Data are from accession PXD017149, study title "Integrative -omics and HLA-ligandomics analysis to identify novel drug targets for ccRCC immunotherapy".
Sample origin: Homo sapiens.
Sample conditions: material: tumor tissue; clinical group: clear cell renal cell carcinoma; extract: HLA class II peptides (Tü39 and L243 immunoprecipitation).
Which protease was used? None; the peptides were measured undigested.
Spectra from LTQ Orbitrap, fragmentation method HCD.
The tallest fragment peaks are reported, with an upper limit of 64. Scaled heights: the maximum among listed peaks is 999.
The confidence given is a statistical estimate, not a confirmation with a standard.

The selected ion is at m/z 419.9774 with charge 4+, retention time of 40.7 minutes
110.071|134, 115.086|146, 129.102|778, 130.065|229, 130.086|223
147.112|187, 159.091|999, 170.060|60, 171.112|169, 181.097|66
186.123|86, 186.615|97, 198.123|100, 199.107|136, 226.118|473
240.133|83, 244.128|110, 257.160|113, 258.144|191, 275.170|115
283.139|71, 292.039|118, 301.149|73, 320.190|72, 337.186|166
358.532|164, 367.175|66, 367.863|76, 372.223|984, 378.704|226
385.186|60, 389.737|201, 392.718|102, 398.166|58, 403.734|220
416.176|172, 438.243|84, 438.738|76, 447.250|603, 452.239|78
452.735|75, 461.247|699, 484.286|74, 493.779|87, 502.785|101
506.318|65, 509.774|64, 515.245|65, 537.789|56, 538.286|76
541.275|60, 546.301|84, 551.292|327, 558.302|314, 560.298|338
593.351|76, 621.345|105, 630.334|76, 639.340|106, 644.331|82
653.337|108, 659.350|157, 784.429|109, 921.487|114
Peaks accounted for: y1 +K = 147.112, y2 +Q = 275.170, y3 +P = 372.223, y3^2 = 186.615, y4 +W = 558.302, y5 +T = 659.350, y6^2 +P = 378.704, b3 +DGK = 301.149, b4 +D = 416.176, b5 +V = 515.245, b7 +LR = 784.429, b7^2 = 392.718, b8 +H = 921.487, b8^2 = 461.247, b9^2 +P = 509.774, b10^2 +T = 560.298, b11^2 +W = 653.337, y1-H2O = 129.102, y1-NH3 = 130.086, y2-H2O = 257.160, y2-NH3 = 258.144, y4-NH3 = 541.275, b3-H2O = 283.139, b4-H2O = 398.166, b8-H2O^2 = 452.239, b8-NH3^2 = 452.735, b10-H2O^2 = 551.292, b11-H2O^2 = 644.331, PT-CO internal = 171.112, PT-H2O internal = 181.097, GK internal = 186.123, PQ-CO internal = 198.123, PT internal = 199.107, PQ internal = 226.118, KD internal = 244.128, PTW-H2O internal = 367.175, PTW internal = 385.186, DVLR internal = 484.286, VLRH internal = 506.318, immonium H = 110.071, immonium W = 159.091
Suggested sequence: DGKDVLRHPTWPQK - near certain
Modified residues: none | Chemical formula: C75H117N23O21 | Explained intensity: 74% | Bond coverage: 10 of 13 | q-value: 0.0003 | Source protein: Collagen alpha-1(XVIII) chain (COL18A1, P39060) | Residues: 1675-1688 | Order not fixed by the main ion series: D1-K3, L6-R7